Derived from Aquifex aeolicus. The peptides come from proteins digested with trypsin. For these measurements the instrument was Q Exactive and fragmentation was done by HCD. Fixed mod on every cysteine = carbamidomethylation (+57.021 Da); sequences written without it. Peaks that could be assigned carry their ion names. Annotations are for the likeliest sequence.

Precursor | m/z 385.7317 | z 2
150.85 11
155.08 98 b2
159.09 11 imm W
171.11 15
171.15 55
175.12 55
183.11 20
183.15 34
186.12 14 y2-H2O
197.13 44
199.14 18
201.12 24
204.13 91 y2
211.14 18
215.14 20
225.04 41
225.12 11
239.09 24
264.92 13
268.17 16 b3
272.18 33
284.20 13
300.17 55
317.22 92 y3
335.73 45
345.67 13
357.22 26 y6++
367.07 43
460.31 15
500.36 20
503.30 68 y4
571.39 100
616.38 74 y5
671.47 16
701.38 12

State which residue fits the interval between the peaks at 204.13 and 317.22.
A residue mass of 113.08, that of leucine or isoleucine (L/I), matches the observed gap of 113.09.

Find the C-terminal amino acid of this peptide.
Lysine (K)

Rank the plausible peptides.
GPLWIGK
Estimated probability: 0.99
Competing matches: none

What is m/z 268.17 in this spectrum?
The peak at m/z 268.17 is assigned to b3, which represents the first 3 residues (GPL), charge 1+.